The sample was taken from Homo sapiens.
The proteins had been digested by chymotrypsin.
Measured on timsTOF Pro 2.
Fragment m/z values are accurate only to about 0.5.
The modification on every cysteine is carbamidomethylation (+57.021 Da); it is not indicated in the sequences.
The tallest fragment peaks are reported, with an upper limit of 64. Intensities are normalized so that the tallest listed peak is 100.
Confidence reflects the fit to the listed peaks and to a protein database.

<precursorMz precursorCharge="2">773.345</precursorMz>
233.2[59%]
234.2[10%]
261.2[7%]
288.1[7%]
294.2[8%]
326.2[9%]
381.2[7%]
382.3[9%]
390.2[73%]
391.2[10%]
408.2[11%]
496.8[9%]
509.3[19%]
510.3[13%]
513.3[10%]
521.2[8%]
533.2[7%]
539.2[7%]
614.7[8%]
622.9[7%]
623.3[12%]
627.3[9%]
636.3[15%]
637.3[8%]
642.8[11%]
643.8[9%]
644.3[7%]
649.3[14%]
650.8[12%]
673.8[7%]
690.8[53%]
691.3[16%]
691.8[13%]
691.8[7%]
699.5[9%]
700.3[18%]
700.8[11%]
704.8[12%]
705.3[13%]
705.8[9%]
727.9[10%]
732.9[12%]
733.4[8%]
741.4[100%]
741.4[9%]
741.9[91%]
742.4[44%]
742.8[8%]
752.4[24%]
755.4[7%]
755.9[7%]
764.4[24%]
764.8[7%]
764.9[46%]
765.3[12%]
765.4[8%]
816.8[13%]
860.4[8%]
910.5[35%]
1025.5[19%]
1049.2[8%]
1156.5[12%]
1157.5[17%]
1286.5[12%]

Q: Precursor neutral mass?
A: The neutral mass is 1544.675 Da, from (m/z − 1.00728) × 2.

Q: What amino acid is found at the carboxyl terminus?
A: F (phenylalanine).

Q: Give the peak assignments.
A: 294.2 (y2 +KF), 381.2 (y3 +S), 509.3 (y4 +K), 623.3 (y5 +N), 752.4 (y6 +E), 910.5 (y8 +GT), 1025.5 (y9 +D), 513.3 (y9 2+), 1156.5 (y10 +M), 700.3 (y12 2+ +IE), 261.2 (b2 +M(ox)I), 390.2 (b3 +E), 521.2 (b4 +M), 636.3 (b5 +D), 233.2 (a2), 690.8 (b12 2+ or y12-H2O 2+), 764.4 (prec-H2O 2+), 391.2 (b3 iso1), 637.3 (b5 iso1)

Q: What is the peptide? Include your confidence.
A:
#1 M(ox)IEMDGTENKSKF	0.99

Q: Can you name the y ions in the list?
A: y2, y3, y4, y5, y6, y8, y9, y10 and y12.